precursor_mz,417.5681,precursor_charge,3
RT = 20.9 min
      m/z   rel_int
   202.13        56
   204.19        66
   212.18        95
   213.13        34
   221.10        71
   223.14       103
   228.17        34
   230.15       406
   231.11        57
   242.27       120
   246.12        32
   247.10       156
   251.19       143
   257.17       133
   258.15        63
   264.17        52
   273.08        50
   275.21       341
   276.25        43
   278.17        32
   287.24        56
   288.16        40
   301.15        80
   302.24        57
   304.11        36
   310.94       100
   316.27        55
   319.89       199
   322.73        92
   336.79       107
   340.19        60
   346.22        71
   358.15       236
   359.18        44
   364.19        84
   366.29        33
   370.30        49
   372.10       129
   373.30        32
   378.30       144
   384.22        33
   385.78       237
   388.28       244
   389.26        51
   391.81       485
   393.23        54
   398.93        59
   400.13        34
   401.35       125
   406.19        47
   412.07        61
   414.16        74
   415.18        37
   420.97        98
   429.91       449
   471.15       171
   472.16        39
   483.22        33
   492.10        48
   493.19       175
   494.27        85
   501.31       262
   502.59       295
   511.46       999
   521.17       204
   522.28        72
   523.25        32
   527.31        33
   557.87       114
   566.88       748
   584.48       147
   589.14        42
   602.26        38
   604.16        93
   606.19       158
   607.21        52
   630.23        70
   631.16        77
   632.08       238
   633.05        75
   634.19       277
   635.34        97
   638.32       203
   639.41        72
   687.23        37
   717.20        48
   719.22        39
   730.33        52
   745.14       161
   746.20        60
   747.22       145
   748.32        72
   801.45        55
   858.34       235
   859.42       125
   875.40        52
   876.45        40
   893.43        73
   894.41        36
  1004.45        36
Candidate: TQYGYHIIKK [high, 99%]
Chemical formula: C59H91N15O15
Calculated monoisotopic mass: 1249.6819 Da
Matched intensity: 34%
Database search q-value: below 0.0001
From protein: Foldase protein PrsA (prsA, P24327)
Residues: 213-222
Taxon: Bacillus subtilis
Precursor neutral mass: 1249.682 Da
Order taken from the database: T1-Q2
Annotated peaks: 202.13 a2, 230.15 b2, 251.19 y4(2+), 257.17 y2-H2O, 275.21 y2, 319.89 y5(2+), 388.28 y3, 389.26 y3 iso1, 393.23 b3, 401.35 y6(2+), 429.91 y7(2+), 501.31 y4, 511.46 y8(2+), 638.32 y5, 639.41 y5 iso1, 801.45 y6, 858.34 y7, 859.42 y7 iso1

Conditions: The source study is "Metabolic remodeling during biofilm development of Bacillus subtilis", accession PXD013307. Species of origin: Bacillus subtilis subsp. subtilis NCIB 3610 = ATCC 6051 = DSM 10. Experimental condition: strain: NCIB 3610; material: pellicle biofilm cells; time: 32 h. Digestion: trypsin. The method of fragmentation was HCD. Expect fragment mass errors of up to 0.5 m/z.